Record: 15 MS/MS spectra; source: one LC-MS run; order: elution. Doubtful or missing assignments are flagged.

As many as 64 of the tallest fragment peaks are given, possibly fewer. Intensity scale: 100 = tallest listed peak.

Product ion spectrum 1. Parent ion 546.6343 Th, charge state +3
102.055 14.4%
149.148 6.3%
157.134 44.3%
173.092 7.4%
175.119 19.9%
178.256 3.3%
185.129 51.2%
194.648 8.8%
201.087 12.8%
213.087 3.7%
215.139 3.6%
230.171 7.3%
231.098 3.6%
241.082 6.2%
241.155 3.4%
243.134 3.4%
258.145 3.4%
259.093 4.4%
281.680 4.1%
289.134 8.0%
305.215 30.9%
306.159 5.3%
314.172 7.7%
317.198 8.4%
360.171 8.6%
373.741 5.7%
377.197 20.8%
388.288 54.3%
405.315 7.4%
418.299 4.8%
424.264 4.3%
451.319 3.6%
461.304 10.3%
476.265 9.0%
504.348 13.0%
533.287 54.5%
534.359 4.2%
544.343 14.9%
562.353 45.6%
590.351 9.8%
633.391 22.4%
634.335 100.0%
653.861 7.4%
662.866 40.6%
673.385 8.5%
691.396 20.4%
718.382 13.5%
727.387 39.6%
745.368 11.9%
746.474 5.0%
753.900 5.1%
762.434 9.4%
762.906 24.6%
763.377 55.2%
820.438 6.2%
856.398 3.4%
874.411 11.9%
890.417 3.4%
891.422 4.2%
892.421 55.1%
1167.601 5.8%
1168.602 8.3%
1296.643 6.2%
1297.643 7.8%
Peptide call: LAEK(+304.21)EETGVAMR
ID confidence: almost certain
Alternative assignments: none close
Peak labels:
  102.055 E immonium
  157.134 a2
  173.092 int. AE-CO
  175.119 y1
  185.129 b2
  201.087 int. AE
  213.087 int. ET-H2O
  231.098 int. ET
  241.082 int. EE-H2O
  258.145 int. TGV
  259.093 int. EE
  289.134 y2-NH3
  305.215 cleaved tag
  306.159 y2
  314.172 b3
  360.171 y3-NH3
  373.741 b4++
  377.197 y3
  476.265 y4
  533.287 y5
  534.359 int. EK(+304.21)-CO
  544.343 int. EK(+304.21)-H2O
  562.353 int. EK(+304.21)
  633.391 int. AEK(+304.21)
  634.335 y6
  653.861 y9-H2O++
  662.866 y9++
  673.385 int. EK(+304.21)E-H2O
  691.396 int. EK(+304.21)E
  718.382 y10-H2O++
  727.387 y10++
  745.368 y7-H2O
  746.474 b4
  753.900 y11-H2O++
  762.434 int. AEK(+304.21)E
  762.906 y11++
  763.377 y7
  820.438 int. EK(+304.21)EE
  874.411 y8-H2O
  892.421 y8

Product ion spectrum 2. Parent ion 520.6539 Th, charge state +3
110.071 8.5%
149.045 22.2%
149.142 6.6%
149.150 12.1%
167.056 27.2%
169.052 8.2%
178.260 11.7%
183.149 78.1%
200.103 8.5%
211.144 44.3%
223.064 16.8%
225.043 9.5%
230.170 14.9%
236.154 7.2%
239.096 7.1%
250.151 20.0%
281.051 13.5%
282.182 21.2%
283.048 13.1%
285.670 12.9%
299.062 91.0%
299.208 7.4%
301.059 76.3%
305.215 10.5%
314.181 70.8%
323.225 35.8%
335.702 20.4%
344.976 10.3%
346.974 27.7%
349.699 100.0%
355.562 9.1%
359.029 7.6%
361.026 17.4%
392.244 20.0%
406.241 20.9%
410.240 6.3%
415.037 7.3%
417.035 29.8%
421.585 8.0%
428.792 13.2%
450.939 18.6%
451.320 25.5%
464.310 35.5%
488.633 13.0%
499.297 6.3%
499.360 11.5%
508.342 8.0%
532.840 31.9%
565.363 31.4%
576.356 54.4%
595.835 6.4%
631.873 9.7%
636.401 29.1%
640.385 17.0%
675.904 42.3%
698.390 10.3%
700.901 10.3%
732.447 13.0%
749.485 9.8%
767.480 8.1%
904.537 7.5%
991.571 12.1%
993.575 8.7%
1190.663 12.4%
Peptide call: (+304.21)-GHAGAIIAGGK(+304.21)
ID confidence: almost certain
Alternative assignments: none close
Peak labels:
  110.071 H immonium
  200.103 int. AGA
  250.151 b2++
  285.670 b3++
  305.215 cleaved tag
  314.181 b4++
  349.699 b5++
  406.241 b6++
  451.320 y1
  499.297 b2
  508.342 y2
  565.363 y3
  636.401 y4
  698.390 b5
  749.485 y5

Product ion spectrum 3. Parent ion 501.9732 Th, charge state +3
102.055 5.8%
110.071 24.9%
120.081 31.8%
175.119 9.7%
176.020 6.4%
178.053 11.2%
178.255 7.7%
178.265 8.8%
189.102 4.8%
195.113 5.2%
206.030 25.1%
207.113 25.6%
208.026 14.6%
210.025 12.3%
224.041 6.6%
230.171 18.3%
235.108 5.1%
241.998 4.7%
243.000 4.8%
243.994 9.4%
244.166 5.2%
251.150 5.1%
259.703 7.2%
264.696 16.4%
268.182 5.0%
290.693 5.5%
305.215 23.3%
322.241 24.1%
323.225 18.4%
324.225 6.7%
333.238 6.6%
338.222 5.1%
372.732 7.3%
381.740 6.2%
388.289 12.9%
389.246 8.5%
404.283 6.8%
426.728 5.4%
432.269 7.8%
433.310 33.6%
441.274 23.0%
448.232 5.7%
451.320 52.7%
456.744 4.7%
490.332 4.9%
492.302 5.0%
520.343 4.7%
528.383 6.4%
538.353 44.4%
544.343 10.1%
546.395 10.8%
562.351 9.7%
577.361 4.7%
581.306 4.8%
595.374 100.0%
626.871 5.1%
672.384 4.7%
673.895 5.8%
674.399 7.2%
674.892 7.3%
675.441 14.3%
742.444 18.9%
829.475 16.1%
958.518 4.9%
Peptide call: (+304.21)-KIESFGSK(+304.21)
ID confidence: highly likely
Alternative assignments: none close
Peak labels:
  102.055 E immonium
  120.081 F immonium
  207.113 int. SF-CO
  235.108 int. SF
  264.696 b2-H2O++
  305.215 cleaved tag
  338.222 b3++
  372.732 b4-H2O++
  381.740 b4++
  433.310 b1
  451.320 y1
  520.343 y2-H2O
  528.383 b2-H2O
  538.353 y2
  546.395 b2
  577.361 y3-H2O
  595.374 y3
  675.441 b3
  742.444 y4
  829.475 y5
  958.518 y6

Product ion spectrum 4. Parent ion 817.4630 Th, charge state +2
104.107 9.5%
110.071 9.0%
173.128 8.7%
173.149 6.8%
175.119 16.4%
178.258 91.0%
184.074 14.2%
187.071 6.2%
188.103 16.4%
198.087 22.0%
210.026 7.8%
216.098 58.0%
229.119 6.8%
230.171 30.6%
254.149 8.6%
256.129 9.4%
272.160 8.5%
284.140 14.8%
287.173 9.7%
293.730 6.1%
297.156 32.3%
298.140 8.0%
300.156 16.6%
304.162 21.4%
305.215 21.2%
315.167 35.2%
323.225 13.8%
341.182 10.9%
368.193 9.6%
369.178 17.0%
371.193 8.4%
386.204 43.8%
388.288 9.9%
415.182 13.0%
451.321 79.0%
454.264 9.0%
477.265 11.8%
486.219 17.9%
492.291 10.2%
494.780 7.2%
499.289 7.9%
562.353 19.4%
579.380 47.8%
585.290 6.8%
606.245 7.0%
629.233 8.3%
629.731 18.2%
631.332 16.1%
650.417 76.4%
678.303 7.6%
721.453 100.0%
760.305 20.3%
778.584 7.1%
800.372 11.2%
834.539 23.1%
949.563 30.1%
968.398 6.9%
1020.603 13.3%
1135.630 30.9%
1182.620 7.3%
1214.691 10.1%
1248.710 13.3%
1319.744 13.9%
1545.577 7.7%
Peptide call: NTVALDADIAAQK(+304.21)
ID confidence: almost certain
Alternative assignments: none close
Peak labels:
  187.071 int. DA
  188.103 a2
  198.087 b2-H2O
  216.098 b2
  229.119 int. LD
  254.149 int. TVA-H2O
  272.160 int. TVA
  287.173 a3
  297.156 b3-H2O
  298.140 b3-NH3
  300.156 int. ALD
  305.215 cleaved tag
  315.167 b3
  368.193 b4-H2O
  369.178 b4-NH3
  371.193 int. ALDA
  386.204 b4
  415.182 int. LDAD
  451.321 y1
  499.289 b5
  562.353 y2-NH3
  579.380 y2
  650.417 y3
  721.453 y4
  800.372 b8
  834.539 y5
  949.563 y6
  1020.603 y7
  1135.630 y8
  1248.710 y9
  1319.744 y10

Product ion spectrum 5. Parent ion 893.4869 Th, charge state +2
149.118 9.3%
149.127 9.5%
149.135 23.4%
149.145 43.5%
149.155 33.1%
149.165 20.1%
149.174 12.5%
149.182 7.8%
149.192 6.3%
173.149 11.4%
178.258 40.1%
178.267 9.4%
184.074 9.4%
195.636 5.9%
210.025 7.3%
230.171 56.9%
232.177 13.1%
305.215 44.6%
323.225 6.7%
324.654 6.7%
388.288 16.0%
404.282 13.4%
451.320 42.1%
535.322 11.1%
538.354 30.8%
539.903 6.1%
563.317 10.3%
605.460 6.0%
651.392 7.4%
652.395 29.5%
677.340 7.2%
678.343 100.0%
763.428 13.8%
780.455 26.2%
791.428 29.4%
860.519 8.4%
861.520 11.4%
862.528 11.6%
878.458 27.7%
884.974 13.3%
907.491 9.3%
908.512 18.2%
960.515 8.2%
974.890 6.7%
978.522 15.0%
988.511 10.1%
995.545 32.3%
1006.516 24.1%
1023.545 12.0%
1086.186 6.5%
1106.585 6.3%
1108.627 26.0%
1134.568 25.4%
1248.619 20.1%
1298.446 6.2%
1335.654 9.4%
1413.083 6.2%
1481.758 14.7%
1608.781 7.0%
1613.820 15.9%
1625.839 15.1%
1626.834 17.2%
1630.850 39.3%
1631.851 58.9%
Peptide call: (+304.21)-E(-18.01)FDISQQNSK(+304.21)
ID confidence: more likely than not
Alternative assignments: (+304.21)-EFD(-18.01)ISQQNSK(+304.21) [less likely]
Peak labels, assuming the first:
  305.215 cleaved tag
  451.320 y1
  535.322 a2
  538.354 y2
  563.317 b2
  652.395 y3
  678.343 b3
  763.428 y4-NH3
  780.455 y4
  791.428 b4
  878.458 b5
  884.974 prec-NH3++
  908.512 y5
  978.522 y6-NH3
  988.511 b6-H2O
  995.545 y6
  1006.516 b6
  1106.585 a7
  1108.627 y7
  1134.568 b7
  1248.619 b8
  1335.654 b9

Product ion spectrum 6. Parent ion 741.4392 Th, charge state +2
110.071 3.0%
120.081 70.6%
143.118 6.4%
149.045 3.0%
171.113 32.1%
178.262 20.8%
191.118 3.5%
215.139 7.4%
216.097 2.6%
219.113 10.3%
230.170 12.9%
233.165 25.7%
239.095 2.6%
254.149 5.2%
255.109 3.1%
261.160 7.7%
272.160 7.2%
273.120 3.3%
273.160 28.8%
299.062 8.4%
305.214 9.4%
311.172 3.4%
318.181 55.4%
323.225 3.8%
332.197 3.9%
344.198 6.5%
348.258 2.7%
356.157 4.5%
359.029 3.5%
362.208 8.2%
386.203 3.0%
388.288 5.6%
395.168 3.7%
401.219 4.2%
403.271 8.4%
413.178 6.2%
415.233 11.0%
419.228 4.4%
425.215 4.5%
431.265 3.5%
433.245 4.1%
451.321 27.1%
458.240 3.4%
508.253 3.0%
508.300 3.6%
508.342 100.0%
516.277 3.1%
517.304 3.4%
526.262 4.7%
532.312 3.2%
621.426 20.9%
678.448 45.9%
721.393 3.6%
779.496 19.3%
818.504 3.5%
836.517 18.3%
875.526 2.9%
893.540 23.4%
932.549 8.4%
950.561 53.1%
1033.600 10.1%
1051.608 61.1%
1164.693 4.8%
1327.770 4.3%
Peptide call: VAFITGGGTGLGK(+304.21)
ID confidence: almost certain
Alternative assignments: none close
Peak labels:
  120.081 F immonium
  143.118 a2
  171.113 b2
  191.118 int. AF-CO
  215.139 int. IT
  216.097 int. TGG
  219.113 int. AF
  233.165 int. FI-CO
  254.149 int. ITG-H2O
  261.160 int. FI
  272.160 int. ITG
  273.120 int. TGGG
  305.214 cleaved tag
  318.181 b3
  332.197 int. AFI
  344.198 int. FIT-H2O
  362.208 int. FIT
  403.271 a4
  419.228 int. FITG
  431.265 b4
  433.245 int. AFIT
  451.321 y1
  508.342 y2
  517.304 y9-H2O++
  532.312 b5
  621.426 y3
  678.448 y4
  779.496 y5
  818.504 y6-H2O
  836.517 y6
  875.526 y7-H2O
  893.540 y7
  932.549 y8-H2O
  950.561 y8
  1033.600 y9-H2O
  1051.608 y9
  1164.693 y10

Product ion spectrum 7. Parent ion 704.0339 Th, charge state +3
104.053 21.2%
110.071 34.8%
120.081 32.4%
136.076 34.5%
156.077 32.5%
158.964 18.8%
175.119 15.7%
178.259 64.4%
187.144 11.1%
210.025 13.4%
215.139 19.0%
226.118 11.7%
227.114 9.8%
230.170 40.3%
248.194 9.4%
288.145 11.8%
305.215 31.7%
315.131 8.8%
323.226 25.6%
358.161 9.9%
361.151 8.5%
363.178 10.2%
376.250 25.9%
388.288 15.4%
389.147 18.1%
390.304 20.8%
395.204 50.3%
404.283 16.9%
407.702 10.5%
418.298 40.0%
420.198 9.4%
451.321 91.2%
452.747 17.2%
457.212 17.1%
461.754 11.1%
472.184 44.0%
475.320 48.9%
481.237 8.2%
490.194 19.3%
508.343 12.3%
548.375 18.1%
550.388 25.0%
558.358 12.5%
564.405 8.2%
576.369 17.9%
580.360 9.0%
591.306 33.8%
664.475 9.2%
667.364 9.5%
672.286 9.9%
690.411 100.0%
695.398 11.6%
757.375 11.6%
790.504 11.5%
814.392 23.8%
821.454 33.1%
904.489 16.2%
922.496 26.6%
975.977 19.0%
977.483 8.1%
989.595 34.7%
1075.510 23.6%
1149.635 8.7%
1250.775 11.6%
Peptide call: (+304.21)-AVTNMTLNFGPQHPAAH
ID confidence: almost certain
Alternative assignments: none close
Peak labels:
  104.053 M immonium
  110.071 H immonium
  120.081 F immonium
  156.077 y1
  227.114 y2
  305.215 cleaved tag
  363.178 int. PQH
  376.250 b1
  395.204 y4
  407.702 y8++
  420.198 int. GPQH
  475.320 b2
  481.237 y9++
  548.375 a3
  558.358 b3-H2O
  576.369 b3
  690.411 b4
  757.375 y7
  814.392 y8
  821.454 b5
  904.489 b6-H2O
  922.496 b6
  1075.510 y10
  1149.635 b8

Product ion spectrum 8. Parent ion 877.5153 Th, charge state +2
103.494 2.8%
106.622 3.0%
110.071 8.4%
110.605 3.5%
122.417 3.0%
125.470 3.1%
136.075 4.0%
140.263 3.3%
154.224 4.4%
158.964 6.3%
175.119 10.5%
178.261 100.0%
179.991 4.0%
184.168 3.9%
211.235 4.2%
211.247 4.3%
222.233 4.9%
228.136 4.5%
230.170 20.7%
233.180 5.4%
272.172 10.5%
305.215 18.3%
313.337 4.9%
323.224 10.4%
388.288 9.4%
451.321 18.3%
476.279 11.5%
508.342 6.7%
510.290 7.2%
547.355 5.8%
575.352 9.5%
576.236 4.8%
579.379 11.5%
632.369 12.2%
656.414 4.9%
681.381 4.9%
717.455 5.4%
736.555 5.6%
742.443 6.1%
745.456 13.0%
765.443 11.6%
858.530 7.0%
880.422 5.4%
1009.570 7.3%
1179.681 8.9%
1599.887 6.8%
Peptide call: (+304.21)-GNVGLLMGEAGK(+304.21)
ID confidence: almost certain
Alternative assignments: none close
Peak labels:
  305.215 cleaved tag
  451.321 y1
  476.279 b2
  508.342 y2
  547.355 a3
  575.352 b3
  579.379 y3
  632.369 b4
  717.455 a5
  745.456 b5
  765.443 y5
  858.530 b6
  1009.570 y7
  1179.681 y9

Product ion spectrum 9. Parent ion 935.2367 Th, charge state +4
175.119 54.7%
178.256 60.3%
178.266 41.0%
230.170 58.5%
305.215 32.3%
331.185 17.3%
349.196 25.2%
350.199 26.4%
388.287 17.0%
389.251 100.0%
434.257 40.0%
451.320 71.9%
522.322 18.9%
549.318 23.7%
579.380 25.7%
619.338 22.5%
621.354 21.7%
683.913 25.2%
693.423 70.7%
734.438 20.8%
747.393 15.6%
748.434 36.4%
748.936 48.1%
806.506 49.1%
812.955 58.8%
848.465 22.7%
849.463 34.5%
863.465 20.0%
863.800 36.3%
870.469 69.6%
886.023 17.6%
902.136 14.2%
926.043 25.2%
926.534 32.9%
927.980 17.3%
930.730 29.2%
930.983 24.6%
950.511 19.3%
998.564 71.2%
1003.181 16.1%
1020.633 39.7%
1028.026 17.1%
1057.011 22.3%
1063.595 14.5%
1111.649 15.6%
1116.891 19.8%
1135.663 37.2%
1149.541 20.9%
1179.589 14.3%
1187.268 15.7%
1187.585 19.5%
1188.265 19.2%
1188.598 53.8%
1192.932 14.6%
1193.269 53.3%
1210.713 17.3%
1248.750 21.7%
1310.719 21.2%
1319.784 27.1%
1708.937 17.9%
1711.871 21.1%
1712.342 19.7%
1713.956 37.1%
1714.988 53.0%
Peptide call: (+304.21)-EANQGTEDTK(+304.21)AEDDEERVLPGILNDTLR picked at isotope +1
ID confidence: almost certain
Alternative assignments: none close
Peak labels:
  175.119 y1
  305.215 cleaved tag
  389.251 y3
  434.257 b1
  619.338 b3
  683.913 y12++
  734.438 int. TK(+304.21)AE
  747.393 b4
  748.434 y13++
  748.936 y13++ isotope
  812.955 y14++
  863.465 y20+++
  863.800 y20+++ isotope
  870.469 y15++
  927.980 y16++
  930.730 prec-NH3++++
  930.983 prec-NH3++++ isotope
  998.564 y9
  1028.026 y18++
  1057.011 b14++
  1111.649 y10
  1116.891 b25+++
  1149.541 b8
  1188.265 b27+++
  1188.598 b27+++ isotope
  1210.713 y11

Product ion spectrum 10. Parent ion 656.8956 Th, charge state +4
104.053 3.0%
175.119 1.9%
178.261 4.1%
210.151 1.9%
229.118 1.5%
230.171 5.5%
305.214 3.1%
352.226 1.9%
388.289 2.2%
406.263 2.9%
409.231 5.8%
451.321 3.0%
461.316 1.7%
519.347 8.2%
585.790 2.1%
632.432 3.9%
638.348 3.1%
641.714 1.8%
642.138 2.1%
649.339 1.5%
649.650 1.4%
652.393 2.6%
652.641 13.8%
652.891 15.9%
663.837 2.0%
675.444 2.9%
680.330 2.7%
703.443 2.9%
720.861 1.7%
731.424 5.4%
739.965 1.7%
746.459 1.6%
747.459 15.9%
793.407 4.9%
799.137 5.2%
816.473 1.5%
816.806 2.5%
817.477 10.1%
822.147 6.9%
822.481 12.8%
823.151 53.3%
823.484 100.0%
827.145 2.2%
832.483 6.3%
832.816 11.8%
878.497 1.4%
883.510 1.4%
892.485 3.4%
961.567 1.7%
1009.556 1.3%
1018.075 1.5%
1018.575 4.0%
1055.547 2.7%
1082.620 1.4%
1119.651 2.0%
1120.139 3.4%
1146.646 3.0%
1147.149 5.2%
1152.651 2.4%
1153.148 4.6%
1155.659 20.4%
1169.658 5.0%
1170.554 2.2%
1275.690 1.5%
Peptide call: (+304.21)-RIESLNEEIAFLK(+304.21)K(+304.21) and a sodium ion in place of a proton (+21.982 Da), position not fixed by the fragments
ID confidence: less likely
Alternative assignments: none close
Peak labels:
  305.214 cleaved tag
  352.226 b3++
  451.321 y1
  461.316 b1
  649.339 b8++
  652.393 prec-H2O++++
  652.641 prec-NH3++++
  652.891 prec-NH3++++ isotope
  675.444 a3
  703.443 b3
  739.965 y7++
  961.567 y11++
  1082.620 y13++
  1146.646 b7

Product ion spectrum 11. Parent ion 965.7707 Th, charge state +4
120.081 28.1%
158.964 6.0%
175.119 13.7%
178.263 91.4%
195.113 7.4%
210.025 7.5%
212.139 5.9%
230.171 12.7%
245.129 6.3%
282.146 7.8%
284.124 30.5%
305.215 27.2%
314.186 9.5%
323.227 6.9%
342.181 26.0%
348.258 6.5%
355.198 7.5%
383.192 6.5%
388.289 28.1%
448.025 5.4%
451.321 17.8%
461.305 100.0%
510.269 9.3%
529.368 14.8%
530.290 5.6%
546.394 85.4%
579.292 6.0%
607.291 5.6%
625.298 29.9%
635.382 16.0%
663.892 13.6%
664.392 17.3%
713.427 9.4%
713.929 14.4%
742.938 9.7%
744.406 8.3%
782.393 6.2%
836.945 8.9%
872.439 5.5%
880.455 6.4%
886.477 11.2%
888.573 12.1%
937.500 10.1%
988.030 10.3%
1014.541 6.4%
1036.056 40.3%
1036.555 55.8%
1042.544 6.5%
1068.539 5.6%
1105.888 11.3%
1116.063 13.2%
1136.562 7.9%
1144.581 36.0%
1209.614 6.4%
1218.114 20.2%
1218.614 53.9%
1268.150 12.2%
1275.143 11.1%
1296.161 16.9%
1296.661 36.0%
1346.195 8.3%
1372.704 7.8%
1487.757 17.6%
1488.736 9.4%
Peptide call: LK(+304.21)PPFPADVGVFGC(+57.02)PTTVANVETVAVSPTIC(+57.02)RR
ID confidence: highly likely
Alternative assignments: none close
Peak labels:
  120.081 F immonium
  175.119 y1
  284.124 int. PAD
  305.215 cleaved tag
  342.181 int. PPF
  355.198 int. AVSP
  383.192 int. PADV
  510.269 int. PPFPA
  529.368 b2-NH3
  530.290 y9++
  546.394 b2
  625.298 int. PPFPAD
  635.382 b9++
  663.892 b10++
  664.392 b10++ isotope
  713.427 b11++
  713.929 b11++ isotope
  744.406 y13++
  836.945 y15++
  872.439 y7-NH3
  886.477 y16++
  937.500 y32++++
  1036.056 y19++
  1036.555 b17-NH3++
  1042.544 y9-NH3
  1116.063 y20++
  1144.581 y21++
  1218.114 y22++
  1218.614 y22++ isotope
  1296.161 y24++
  1296.661 y24++ isotope

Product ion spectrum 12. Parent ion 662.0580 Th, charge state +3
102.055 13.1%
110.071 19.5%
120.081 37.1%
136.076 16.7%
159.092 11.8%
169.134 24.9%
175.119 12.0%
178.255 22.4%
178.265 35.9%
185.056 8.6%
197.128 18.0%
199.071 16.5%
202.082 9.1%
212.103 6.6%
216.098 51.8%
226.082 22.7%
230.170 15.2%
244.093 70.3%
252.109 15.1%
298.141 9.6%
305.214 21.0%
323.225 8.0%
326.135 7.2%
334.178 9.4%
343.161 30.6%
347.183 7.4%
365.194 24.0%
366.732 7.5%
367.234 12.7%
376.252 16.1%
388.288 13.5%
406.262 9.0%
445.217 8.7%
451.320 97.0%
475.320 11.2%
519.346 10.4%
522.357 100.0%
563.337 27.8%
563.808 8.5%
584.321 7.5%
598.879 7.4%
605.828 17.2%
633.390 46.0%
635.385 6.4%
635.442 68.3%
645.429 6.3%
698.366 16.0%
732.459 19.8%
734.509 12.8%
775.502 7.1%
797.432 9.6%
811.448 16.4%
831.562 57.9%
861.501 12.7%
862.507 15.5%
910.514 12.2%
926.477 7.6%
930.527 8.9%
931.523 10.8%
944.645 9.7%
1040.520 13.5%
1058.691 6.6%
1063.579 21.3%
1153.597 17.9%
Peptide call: NEVSFVIHNLPVLAK(+304.21)
ID confidence: almost certain
Alternative assignments: none close
Peak labels:
  102.055 E immonium
  110.071 H immonium
  120.081 F immonium
  169.134 int. PV-CO
  197.128 int. PV
  216.098 a2
  226.082 b2-H2O
  244.093 b2
  252.109 int. HN
  305.214 cleaved tag
  326.135 b3-NH3
  334.178 int. VSF
  343.161 b3
  365.194 int. IHN
  451.320 y1
  522.357 y2
  635.442 y3
  734.509 y4
  831.562 y5
  926.477 b8
  944.645 y6
  1040.520 b9
  1058.691 y7
  1153.597 b10

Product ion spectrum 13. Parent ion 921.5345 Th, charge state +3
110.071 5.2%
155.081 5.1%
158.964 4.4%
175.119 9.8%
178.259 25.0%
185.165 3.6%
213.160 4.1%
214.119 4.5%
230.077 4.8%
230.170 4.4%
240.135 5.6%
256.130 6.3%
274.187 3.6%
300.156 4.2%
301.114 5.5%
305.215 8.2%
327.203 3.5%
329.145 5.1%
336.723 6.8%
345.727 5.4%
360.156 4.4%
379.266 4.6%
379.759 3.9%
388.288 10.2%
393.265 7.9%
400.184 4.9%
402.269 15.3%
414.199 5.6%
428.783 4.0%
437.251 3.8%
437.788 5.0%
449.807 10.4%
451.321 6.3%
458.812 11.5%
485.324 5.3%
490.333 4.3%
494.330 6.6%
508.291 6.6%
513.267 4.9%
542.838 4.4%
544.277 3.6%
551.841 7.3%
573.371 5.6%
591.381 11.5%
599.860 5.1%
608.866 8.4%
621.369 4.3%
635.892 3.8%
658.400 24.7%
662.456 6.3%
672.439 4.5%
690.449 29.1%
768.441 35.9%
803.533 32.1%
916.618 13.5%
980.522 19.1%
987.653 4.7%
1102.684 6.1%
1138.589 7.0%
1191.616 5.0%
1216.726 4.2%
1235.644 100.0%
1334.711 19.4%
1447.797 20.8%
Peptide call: K(+304.21)GTVLLADNVIVPGTPDFLAYVR
ID confidence: highly likely
Alternative assignments: (+304.21)-KGTVLLADNVIVPGTPDFLAYVR [less likely]
Peak labels, assuming the first:
  155.081 int. PG
  175.119 y1
  185.165 int. VL-CO
  213.160 int. VL
  214.119 int. NV
  230.077 int. DN
  256.130 int. PGT
  274.187 y2
  300.156 int. LAD
  301.114 int. ADN
  305.215 cleaved tag
  327.203 int. NVI
  329.145 int. DNV
  336.723 b4-H2O++
  345.727 b4++
  360.156 int. PDF
  393.265 b5-H2O++
  400.184 int. ADNV
  402.269 b5++
  414.199 int. LADN
  437.251 y3
  449.807 b6-H2O++
  458.812 b6++
  485.324 b7-H2O++
  490.333 b2
  494.330 b7++
  508.291 y4
  542.838 b8-H2O++
  544.277 int. PDFLA
  551.841 b8++
  573.371 b3-H2O
  591.381 b3
  599.860 b9-H2O++
  608.866 b9++
  621.369 y5
  658.400 b10++
  662.456 a4
  672.439 b4-H2O
  690.449 b4
  768.441 y6
  803.533 b5
  916.618 b6
  980.522 y8
  987.653 b7
  1102.684 b8
  1138.589 y10
  1216.726 b9
  1235.644 y11
  1334.711 y12
  1447.797 y13

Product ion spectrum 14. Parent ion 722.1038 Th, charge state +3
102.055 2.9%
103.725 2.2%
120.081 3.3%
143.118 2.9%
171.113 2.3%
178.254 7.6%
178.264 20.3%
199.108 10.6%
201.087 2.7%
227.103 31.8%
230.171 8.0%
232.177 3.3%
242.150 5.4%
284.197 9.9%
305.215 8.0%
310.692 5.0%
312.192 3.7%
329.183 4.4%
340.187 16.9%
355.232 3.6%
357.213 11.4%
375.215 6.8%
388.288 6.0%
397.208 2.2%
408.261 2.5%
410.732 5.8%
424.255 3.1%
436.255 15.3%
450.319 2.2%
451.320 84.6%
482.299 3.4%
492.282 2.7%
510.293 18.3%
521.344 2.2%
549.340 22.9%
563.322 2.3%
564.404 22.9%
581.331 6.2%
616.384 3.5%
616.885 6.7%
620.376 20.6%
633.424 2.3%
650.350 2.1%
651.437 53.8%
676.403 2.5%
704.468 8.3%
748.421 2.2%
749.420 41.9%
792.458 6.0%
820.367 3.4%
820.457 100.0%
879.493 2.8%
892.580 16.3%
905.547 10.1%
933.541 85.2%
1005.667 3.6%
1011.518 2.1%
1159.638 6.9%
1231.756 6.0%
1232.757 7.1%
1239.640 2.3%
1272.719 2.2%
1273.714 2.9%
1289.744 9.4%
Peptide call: (+304.21)-MIAEAIPELK(+42.01)ASIK(+304.21)
ID confidence: highly likely
Alternative assignments: none close
Peak labels:
  102.055 E immonium
  143.118 K(ac) immonium
  199.108 int. PE-CO
  201.087 int. AE
  227.103 int. PE
  242.150 int. K(+42.01)A
  284.197 int. LK(+42.01)
  305.215 cleaved tag
  329.183 int. K(+42.01)AS
  340.187 int. IPE
  355.232 int. LK(+42.01)A
  408.261 a1
  436.255 b1
  451.320 y1
  510.293 int. PELK(+42.01)
  521.344 a2
  549.340 b2
  564.404 y2
  581.331 int. PELK(+42.01)A
  616.384 y8++
  620.376 b3
  633.424 y3-H2O
  651.437 y3
  704.468 y4-H2O
  749.420 b4
  792.458 a5
  820.457 b5
  892.580 y5
  905.547 a6
  933.541 b6
  1005.667 y6
  1159.638 b8
  1231.756 y8
  1232.757 y8 isotope
  1272.719 b9
  1273.714 b9 isotope

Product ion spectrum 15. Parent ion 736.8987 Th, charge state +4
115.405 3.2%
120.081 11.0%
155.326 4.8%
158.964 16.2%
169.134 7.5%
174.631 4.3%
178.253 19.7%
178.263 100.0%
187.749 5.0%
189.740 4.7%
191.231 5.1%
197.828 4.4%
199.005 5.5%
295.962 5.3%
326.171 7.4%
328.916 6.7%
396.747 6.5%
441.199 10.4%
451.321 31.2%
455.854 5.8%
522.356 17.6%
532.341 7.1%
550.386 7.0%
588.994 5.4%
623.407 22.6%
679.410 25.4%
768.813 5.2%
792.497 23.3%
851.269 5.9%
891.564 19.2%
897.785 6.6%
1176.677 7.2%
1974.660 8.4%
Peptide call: (+304.21)-INFLVNN(+0.98)GGGQFMAPVEDITAK(+304.21)
ID confidence: more likely than not
Alternative assignments: (+304.21)-INFLVN(+0.98)NGGGQFMAPVEDITAK(+304.21) [less likely]
Peak labels, assuming the first:
  120.081 F immonium
  326.171 int. PVE
  441.199 int. PVED
  451.321 y1
  522.356 y2
  532.341 b2
  623.407 y3
  679.410 b3
  792.497 b4
  891.564 b5
  1176.677 y8

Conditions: The sample was sourced from Mus musculus. The study asks how mutant CHCHD10 drives metabolic rewiring and the mitochondrial integrated stress response in the heart before bioenergetic failure. Heart tissue from CHCHD10 knock-in mutant mice and wild-type controls was profiled by proteomics. Recorded for this sample: material: heart. Protein digestion was performed with trypsin. MS/MS on Orbitrap Fusion Lumos, fragmentation by HCD.